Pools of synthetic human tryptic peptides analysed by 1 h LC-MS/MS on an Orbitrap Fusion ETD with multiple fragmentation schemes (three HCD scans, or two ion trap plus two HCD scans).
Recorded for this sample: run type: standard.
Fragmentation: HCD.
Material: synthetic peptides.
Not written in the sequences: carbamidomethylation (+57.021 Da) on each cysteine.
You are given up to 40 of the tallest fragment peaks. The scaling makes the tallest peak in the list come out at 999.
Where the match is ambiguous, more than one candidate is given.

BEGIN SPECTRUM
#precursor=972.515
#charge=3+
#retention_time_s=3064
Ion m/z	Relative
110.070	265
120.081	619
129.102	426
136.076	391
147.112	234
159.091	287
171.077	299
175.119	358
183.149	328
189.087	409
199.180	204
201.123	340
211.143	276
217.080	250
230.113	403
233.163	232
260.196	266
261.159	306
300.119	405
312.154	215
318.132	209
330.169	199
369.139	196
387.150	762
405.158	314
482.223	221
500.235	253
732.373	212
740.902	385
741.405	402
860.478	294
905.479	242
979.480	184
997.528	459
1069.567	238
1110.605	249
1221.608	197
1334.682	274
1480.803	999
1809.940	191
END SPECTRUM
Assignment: STESIFLTQVSELPSSVIHKDDLELK
Conf.: 90%
Calculated monoisotopic mass: 2914.5175 Da
Peak assignments:
mz,ion
110.070,imm(H)
120.081,imm(F)
129.102,y_1-H2O
147.112,y_1
171.077,b_2-H2O
183.149,int. LP-CO
189.087,b_2
201.123,int. SI
211.143,int. LP
217.080,int. ES
230.113,int. TQ
233.163,int. IF-CO
260.196,y_2
261.159,int. IF
300.119,b_3-H2O
318.132,b_3
387.150,b_4-H2O
405.158,b_4
500.235,b_5-H2O
732.373,y_6
740.902,y_13^2
741.405,y_13^2 M+1
860.478,y_7
905.479,y_16^2
997.528,y_8
1069.567,y_19^2
1110.605,y_9
1480.803,y_13
1809.940,y_16